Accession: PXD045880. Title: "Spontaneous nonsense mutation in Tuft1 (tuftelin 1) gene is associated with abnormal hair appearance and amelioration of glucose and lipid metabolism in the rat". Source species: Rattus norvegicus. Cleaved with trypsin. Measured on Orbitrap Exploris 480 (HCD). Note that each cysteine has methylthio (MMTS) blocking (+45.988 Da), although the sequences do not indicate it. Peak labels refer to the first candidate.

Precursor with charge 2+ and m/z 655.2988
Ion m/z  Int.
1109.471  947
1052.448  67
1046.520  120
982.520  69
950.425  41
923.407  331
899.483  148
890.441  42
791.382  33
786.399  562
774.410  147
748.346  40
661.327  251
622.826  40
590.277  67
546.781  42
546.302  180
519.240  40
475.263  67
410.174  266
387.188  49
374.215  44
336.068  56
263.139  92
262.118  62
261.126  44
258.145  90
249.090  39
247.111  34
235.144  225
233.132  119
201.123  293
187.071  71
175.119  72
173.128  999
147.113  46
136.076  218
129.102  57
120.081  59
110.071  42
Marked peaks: 173.128 (a2), 175.119 (y1), 187.071 (GE internal), 201.123 (b2), 258.145 (b3), 336.068 (GEC internal), 374.215 (y3), 387.188 (b4), 475.263 (y4), 546.302 (y5), 661.327 (y6), 774.410 (y7), 923.407 (y8), 1052.448 (y9), 1109.471 (y10)
Interpretation: TVGECLDATAQR (prob. 0.99)
Modified residues: only the fixed ones
Intensity explained: 59%
Bonds covered: 9 of 11
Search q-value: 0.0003
Order taken from the database: T1-V2, A10-Q11